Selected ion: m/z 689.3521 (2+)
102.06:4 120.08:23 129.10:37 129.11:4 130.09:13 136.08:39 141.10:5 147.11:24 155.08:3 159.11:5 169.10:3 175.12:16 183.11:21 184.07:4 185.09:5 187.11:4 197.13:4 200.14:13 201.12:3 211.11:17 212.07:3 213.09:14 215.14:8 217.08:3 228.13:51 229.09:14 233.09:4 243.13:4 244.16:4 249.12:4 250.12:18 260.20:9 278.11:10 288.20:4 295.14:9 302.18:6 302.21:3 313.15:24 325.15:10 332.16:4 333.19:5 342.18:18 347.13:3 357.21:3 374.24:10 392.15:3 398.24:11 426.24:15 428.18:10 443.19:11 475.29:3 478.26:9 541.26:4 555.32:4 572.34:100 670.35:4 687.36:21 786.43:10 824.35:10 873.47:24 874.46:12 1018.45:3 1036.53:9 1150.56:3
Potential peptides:
#1 LNNYSVDPTNIK	confident
Modified residues: none
Elemental formula: C60H96N16O21
Theoretical neutral mass: 1376.6936 Da
Precursor mass error: -2.9 ppm
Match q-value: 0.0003
Fragment ions:
147.11: y1+
260.20: y2+
374.24: y3+
475.29: y4+
572.34: y5+
687.36: y6+
786.43: y7+
873.47: y8+
1036.53: y9+
1150.56: y10+
228.13: b2+
342.18: b3+
129.10: y1-H2O+
130.09: y1-NH3+
357.21: y3-NH3+
555.32: y5-NH3+
670.35: y6-NH3+
211.11: b2-NH3+
325.15: b3-NH3+
200.14: a2+
159.11: int(SV-CO)
169.10: int(SV-H2O)
185.09: int(DP-CO)
187.11: int(SV)
213.09: int(DP)
229.09: int(NN)
250.12: int(NY-CO)
278.11: int(NY)
295.14: int(PTN-H2O)
313.15: int(PTN)
426.24: int(PTNI)
428.18: int(DPTN)
136.08: immonium Y

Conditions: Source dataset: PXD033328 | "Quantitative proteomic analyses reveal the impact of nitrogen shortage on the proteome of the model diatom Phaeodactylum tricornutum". The biological source of the sample is Phaeodactylum tricornutum. 20 µg protein stacked in NuPAGE gel, in-gel trypsin digestion, tip-based strong cation exchange into 4 fractions, C18 desalting; nanoLC (Reprosil C18, 140 min gradient) on Q Exactive HF, data-dependent MS/MS. Experimental condition: strain: Pt1 CCMP2561; material: cells; time: 7 days. The proteins had been digested by trypsin. Tandem mass spectra were obtained on Q Exactive HF by means of HCD fragmentation.